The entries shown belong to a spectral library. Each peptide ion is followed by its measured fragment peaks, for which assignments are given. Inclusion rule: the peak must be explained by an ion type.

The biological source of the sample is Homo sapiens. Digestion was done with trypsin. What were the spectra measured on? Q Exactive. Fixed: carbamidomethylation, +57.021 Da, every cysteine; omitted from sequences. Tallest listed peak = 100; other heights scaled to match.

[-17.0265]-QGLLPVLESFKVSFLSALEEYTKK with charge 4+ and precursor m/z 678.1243
102.055 / 5 <immonium E>;
120.081 / 9 <immonium F>;
129.103 / 44 <y1-H2O>;
147.112 / 6 <y1>;
169.134 / 100 <internal PV-CO>;
197.129 / 66 <internal PV>;
254.150 / 8 <a3>;
282.146 / 9 <b3>;
310.214 / 6 <internal LPV>;
367.235 / 21 <a4>;
395.229 / 8 <b4>;
439.253 / 5 <internal PVLE>;
534.782 / 5 <y9++>;
539.323 / 7 <y4>;
668.359 / 7 <y5>;
772.419 / 23 <y20+++>;
797.400 / 24 <y6>;
910.487 / 8 <y7>;
981.532 / 8 <y8>;
1060.064 / 24 <y18++>;
1068.556 / 31 <y9>;
1109.601 / 6 <y19++>;
1181.649 / 6 <y10>;
1415.725 / 7 <y12>
Certainty: firm, 98%